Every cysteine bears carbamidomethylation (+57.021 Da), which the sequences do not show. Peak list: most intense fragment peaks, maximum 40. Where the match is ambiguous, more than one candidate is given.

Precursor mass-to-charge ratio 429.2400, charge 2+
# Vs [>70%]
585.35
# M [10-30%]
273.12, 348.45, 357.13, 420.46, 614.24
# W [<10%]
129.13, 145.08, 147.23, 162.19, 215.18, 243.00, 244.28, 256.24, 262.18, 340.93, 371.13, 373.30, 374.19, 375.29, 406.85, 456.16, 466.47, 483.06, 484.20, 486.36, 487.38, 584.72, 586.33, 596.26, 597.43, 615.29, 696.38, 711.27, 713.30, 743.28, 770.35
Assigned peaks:
147.23 → y1
262.18 → y2
375.29 → y3
585.35 → y5
713.30 → y6
145.08 → b2
273.12 → b3
483.06 → b5
596.26 → b6
711.27 → b7
129.13 → y1-H2O
348.45 → y6-H2O²⁺
357.13 → y3-H2O or y6²⁺
420.46 → parent-H2O²⁺
586.33 → y5 13C
597.43 → b6 13C
Best candidate: SGQPLLDK
P(correct): 0.99
Other contenders: none
Molecular formula: C37H64N10O13 | Backbone bonds with an ion: 5 of 7 | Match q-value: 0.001 | Residues whose order the peaks leave open: S1-G2, P4-L5

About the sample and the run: Material from Oryza sativa was analysed. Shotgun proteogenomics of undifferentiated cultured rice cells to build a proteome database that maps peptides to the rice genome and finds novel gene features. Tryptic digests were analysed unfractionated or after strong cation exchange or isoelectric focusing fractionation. Experimental condition: material: undifferentiated cultured cells; extract: tryptic digest; fraction: SCX fraction 1. The digest was prepared with trypsin. Acquisition instrument: LTQ Orbitrap. Fragment m/z values are accurate only to about 0.5.